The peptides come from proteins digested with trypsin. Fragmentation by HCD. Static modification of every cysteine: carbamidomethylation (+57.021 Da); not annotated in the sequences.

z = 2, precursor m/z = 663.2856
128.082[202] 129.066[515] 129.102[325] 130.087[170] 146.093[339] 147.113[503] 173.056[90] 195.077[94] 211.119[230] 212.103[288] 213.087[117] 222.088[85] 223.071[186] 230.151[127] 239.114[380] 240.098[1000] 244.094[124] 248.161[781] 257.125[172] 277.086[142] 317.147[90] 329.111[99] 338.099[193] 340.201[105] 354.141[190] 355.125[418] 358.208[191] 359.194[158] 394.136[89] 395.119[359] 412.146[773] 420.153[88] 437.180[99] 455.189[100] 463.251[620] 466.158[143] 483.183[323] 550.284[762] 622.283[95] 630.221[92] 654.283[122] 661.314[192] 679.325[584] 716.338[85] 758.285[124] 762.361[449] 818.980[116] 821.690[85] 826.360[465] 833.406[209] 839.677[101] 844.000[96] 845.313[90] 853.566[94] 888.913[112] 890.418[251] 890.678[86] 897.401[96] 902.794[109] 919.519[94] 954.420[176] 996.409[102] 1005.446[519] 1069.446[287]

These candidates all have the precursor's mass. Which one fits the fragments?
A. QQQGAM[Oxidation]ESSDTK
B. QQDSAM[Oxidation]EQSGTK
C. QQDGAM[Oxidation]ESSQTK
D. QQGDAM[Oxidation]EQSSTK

The answer is C, QQDGAM[Oxidation]ESSQTK. The b and y ions that match come to 4 for A, 5 for B, 10 for C and 8 for D.

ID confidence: secure, 99%
Peaks accounted for:
147.113 → y1
248.161 → y2
463.251 → y4
550.284 → y5
679.325 → y6
826.360 → y7
897.401 → y8
954.420 → y9
1069.446 → y10
257.125 → b2
129.102 → y1-H2O
130.087 → y1-NH3
230.151 → y2-H2O
358.208 → y3-H2O
359.194 → y3-NH3
661.314 → y6-H2O
762.361 → y7-CH4SO
833.406 → y8-CH4SO
890.418 → y9-CH4SO
1005.446 → y10-CH4SO
239.114 → b2-H2O
240.098 → b2-NH3
354.141 → b3-H2O
355.125 → b3-NH3
412.146 → b4-NH3
483.183 → b5-NH3
630.221 → b6-NH3
758.285 → b7-H2O
845.313 → b8-H2O
654.283 → prec-H2O²⁺
129.066 → internal-GA
173.056 → internal-DG
244.094 → internal-QD
277.086 → internal-M[Oxidation]E
317.147 → internal-SQT